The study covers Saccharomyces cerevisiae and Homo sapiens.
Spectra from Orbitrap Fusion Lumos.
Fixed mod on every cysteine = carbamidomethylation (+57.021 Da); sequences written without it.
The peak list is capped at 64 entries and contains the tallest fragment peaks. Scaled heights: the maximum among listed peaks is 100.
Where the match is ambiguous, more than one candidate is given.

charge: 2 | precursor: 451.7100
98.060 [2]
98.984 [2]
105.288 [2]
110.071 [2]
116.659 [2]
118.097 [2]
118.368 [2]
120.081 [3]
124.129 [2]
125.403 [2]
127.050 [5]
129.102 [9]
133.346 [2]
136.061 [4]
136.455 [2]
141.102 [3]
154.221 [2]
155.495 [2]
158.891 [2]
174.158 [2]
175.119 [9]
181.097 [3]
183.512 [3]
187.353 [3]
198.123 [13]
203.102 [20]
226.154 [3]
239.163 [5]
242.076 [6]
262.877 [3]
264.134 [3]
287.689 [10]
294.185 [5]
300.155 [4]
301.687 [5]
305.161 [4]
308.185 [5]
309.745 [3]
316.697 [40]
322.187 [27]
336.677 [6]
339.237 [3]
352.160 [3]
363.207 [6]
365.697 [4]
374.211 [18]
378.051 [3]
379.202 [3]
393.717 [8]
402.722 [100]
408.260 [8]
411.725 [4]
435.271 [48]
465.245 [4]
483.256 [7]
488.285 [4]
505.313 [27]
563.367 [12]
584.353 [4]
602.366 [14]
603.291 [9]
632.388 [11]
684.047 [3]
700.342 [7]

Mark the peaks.
175.119 y1 +R | 322.187 y2 +F | 435.271 y3 +I | 563.367 y4 +K | 305.161 y2-17 | 632.388 y5-98 | 316.697 y5-98^2 | 374.211 y6-98^2 | 242.076 b3-98 | 483.256 b5-98 | 402.722 precursor-98^2 | 120.081 imm. F

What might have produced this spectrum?
GDS[Phospho]KIFR (confidence 0.99)

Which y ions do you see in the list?
y1, y2, y3 and y4.

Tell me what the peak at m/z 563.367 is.
What appears at m/z 563.367 is y4, namely the last 4 residues (KIFR), charge 1+.